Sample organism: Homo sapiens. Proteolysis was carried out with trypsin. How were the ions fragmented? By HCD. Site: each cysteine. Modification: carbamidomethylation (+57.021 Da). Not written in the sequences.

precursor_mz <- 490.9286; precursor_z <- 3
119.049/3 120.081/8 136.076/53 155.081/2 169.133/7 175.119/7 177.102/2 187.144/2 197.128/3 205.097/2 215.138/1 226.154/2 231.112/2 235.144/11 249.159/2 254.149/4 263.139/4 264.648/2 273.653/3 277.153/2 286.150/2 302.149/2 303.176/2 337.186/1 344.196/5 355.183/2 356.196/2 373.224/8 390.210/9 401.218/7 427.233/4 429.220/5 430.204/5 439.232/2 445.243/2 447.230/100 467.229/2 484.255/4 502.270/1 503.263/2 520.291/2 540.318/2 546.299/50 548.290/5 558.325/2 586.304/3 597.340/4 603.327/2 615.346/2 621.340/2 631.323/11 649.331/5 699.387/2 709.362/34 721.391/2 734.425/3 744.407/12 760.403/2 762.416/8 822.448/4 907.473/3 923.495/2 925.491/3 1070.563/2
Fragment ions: 120.081 is imm(F), 136.076 is imm(Y), 155.081 is internal GP, 169.133 is internal PV-CO, 175.119 is y1+, 177.102 is a2+, 187.144 is internal TL-CO, 197.128 is internal PV, 205.097 is b2+, 215.138 is internal TL, 235.144 is internal YV-CO, 249.159 is internal LY-CO, 254.149 is internal GPV, 263.139 is internal YV, 264.648 is y5-H2O++, 273.653 is y5++, 277.153 is internal LY, 286.150 is y2-NH3+, 302.149 is b3+, 303.176 is y2+, 344.196 is internal PVF, 355.183 is y6++, 373.224 is a4+, 390.210 is y3+, 401.218 is b4+, 429.220 is y4-H2O+, 430.204 is y4-NH3+, 445.243 is internal PVFT, 447.230 is y4+, 520.291 is a5+, 546.299 is y5+, 548.290 is b5+, 558.325 is internal PVFTL, 621.340 is a6+, 631.323 is b6-H2O+, 649.331 is b6+, 709.362 is y6+, 721.391 is internal PVFTLY, 734.425 is a7+, 744.407 is b7-H2O+, 762.416 is b7+, 822.448 is y7+, 907.473 is b8-H2O+, 923.495 is y8+, 925.491 is b8+, 1070.563 is y9+
Putative IDs: {"FGPVFTLYVGSQR": "very high"}
Elemental formula: C70H103N17O18
Matched intensity: 91%
Backbone bonds with an ion: 11 of 12
Order not fixed by the main ion series: F1-G2